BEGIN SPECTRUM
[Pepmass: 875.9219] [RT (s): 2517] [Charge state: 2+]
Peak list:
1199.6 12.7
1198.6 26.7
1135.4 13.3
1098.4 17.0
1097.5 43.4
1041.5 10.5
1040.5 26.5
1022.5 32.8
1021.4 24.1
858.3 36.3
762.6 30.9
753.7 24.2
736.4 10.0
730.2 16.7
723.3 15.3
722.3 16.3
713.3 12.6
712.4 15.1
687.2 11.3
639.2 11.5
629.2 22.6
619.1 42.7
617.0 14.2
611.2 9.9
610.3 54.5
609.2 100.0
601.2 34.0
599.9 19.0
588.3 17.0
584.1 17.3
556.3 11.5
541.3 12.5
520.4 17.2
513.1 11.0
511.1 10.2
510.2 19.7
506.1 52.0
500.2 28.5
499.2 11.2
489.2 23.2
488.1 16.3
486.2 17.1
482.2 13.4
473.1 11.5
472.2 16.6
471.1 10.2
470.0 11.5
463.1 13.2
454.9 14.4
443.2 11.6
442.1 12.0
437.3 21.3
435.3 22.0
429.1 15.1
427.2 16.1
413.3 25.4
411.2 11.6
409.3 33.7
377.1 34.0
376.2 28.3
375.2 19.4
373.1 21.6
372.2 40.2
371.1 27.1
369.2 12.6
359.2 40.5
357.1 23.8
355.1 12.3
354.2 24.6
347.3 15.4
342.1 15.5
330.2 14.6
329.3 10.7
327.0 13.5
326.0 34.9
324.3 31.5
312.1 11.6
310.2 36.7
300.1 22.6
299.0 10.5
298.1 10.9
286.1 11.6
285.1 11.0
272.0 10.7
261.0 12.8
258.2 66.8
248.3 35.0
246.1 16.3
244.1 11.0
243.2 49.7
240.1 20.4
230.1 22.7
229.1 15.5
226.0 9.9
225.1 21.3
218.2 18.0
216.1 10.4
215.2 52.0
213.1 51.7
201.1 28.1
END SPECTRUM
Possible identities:
#1 ELEMNIGNQLPSDYK (99%)
Calculated monoisotopic mass: 1749.8244 Da | Precursor mass error: +2.8 ppm | Share of listed intensity explained: 18% | Source protein: SPbeta prophage-derived uncharacterized protein YokK (yokK, O31996) | Organism: Bacillus subtilis | Precursor neutral mass: 1749.829 Da
Ion assignments: a_2 = 215.2; b_2-H2O = 225.1; b_2 = 243.2; y_2 = 310.2; b_3-H2O = 354.2; b_3 = 372.2; y_5 = 609.2; b_6-H2O = 712.4; y_6 = 722.3; b_6 = 730.2; y_9 = 1021.4

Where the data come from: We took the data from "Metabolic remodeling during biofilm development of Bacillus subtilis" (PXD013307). The sample under study is from Bacillus subtilis subsp. subtilis NCIB 3610 = ATCC 6051 = DSM 10. Sample details: strain: NCIB 3610; material: pellicle biofilm cells; time: 32 h. Proteins were proteolysed with trypsin. Note that fragmentation was by HCD. The fragment scans are low resolution (about ±0.5 m/z).